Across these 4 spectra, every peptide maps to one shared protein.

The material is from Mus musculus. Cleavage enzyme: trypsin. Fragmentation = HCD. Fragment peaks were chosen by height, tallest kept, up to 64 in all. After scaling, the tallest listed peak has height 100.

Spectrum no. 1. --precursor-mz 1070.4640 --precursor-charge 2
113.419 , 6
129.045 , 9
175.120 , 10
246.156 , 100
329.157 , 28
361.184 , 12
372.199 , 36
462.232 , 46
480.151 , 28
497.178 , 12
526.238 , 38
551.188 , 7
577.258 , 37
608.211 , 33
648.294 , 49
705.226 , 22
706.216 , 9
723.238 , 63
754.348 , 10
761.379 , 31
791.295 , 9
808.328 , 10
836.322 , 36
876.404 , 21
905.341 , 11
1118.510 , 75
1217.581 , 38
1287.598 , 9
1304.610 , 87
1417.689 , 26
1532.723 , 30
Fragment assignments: 175.120 (y1), 246.156 (y2), 361.184 (y3), 462.232 (y4), 577.258 (y5), 648.294 (y6), 761.379 (y7), 876.404 (y8), 1118.510 (y10), 1217.581 (y11), 1304.610 (y12), 1417.689 (y13), 1532.723 (y14), 329.157 (b3), 480.151 (b4), 608.211 (b5), 723.238 (b6), 836.322 (b7), 705.226 (b6-H2O), 706.216 (b6-NH3), 905.341 (b8-H2O), 808.328 (a7), 551.188 (int DRC(+47.98)Q)
Likeliest peptide: GDRC(+47.98)QDLSVNQDLADTDAR (prob. 90%)

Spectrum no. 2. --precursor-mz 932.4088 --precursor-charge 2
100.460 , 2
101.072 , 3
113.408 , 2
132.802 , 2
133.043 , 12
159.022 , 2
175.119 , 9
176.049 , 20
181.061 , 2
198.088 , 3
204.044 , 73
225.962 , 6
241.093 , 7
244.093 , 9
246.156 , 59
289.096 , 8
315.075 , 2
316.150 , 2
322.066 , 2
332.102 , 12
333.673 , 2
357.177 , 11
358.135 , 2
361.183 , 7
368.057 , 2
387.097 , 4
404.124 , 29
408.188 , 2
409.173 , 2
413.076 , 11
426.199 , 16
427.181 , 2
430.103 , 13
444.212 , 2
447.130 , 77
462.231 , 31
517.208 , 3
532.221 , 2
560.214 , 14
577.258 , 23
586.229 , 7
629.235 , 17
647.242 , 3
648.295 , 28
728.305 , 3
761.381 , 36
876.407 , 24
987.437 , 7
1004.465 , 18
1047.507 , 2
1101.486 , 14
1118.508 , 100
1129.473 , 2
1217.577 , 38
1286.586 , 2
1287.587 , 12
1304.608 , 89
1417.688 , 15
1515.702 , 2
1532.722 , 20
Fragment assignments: 175.119 (y1), 246.156 (y2), 361.183 (y3), 462.231 (y4), 577.258 (y5), 648.295 (y6), 761.381 (y7), 876.407 (y8), 1004.465 (y9), 1118.508 (y10), 1217.577 (y11), 1304.608 (y12), 1417.688 (y13), 1532.722 (y14), 204.044 (b1), 332.102 (b2), 447.130 (b3), 560.214 (b4), 647.242 (b5), 987.437 (y9-NH3), 1101.486 (y10-NH3), 1286.586 (y12-H2O), 1515.702 (y14-NH3), 315.075 (b2-NH3), 430.103 (b3-NH3), 629.235 (b5-H2O), 728.305 (b6-H2O), 176.049 (a1), 532.221 (a4), 244.093 (int QD), 316.150 (int DLS), 357.177 (int QDL), 358.135 (int NQD), 444.212 (int QDLS), 101.072 (imm Q), 133.043 (imm C(cam))
Likeliest peptide: (+43.01)-C(+57.02)QDLSVNQDLADTDAR (prob. 90%)

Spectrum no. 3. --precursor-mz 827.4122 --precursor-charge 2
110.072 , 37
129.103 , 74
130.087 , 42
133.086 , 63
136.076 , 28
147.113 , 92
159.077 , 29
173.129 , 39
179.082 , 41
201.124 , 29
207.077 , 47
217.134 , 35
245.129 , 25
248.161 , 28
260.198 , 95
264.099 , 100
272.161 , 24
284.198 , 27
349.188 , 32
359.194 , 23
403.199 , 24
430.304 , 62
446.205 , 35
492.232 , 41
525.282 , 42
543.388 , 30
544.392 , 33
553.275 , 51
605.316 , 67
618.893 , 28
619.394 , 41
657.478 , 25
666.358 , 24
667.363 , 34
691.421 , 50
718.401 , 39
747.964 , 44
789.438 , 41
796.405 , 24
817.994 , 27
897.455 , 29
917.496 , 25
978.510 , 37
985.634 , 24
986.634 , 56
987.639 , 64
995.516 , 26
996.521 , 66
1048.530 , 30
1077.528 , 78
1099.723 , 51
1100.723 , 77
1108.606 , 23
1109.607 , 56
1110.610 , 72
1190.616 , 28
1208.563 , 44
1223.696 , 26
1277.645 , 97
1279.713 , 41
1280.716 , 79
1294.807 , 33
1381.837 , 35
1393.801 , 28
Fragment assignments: 147.113 (y1), 248.161 (y2), 492.232 (y4), 605.316 (y5), 718.401 (y6), 789.438 (y7), 917.496 (y8), 1077.528 (y9), 1190.616 (y10), 1277.645 (y11), 207.077 (b1), 264.099 (b2), 129.103 (y1-H2O), 130.087 (y1-NH3), 359.194 (y3-H2O), 446.205 (b4-H2O), 179.082 (a1), 349.188 (a3), 136.076 (imm Y)
Likeliest peptide: (+43.01)-YGISLC(+57.02)QAILDETK (prob. 85%)

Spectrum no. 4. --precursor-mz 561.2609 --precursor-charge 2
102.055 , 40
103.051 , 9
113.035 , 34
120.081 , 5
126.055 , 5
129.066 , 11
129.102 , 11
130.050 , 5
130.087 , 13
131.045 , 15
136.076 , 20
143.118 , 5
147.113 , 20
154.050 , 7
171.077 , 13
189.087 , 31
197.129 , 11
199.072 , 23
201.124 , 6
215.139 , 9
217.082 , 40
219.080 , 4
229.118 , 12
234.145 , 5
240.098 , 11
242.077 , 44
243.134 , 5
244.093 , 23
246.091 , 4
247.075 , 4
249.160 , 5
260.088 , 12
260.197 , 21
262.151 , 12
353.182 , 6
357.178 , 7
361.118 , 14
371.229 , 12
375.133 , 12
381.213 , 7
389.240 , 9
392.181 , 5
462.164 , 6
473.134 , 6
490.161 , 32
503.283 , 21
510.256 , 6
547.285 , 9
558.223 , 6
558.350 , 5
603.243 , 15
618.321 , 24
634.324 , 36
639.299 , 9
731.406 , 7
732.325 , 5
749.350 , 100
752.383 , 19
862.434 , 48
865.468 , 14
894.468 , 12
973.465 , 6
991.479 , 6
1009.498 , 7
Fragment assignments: 147.113 (y1), 260.197 (y2), 389.240 (y3), 503.283 (y4), 634.324 (y5), 749.350 (y6), 862.434 (y7), 991.479 (y8), 131.045 (b1), 260.088 (b2), 129.102 (y1-H2O), 130.087 (y1-NH3), 371.229 (y3-H2O), 732.325 (y6-NH3), 973.465 (y8-H2O), 242.077 (b2-H2O), 103.051 (a1), 357.178 (int NEI), 361.118 (int DMN), 375.133 (int MNE), 490.161 (int DMNE), 102.055 (imm E)
Likeliest peptide: (+43.01)-SEIDMNEIK (prob. 90%)

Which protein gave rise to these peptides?
Annexin A1 (Anxa1, P10107).

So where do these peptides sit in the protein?
GDRCQDLSVNQDLADTDAR (186-204), CQDLSVNQDLADTDAR (189-204), SEIDMNEIK (304-312), YGISLCQAILDETK (319-332).

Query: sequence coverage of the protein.
Residues covered: 42; residues in the protein: 346; coverage: 12%.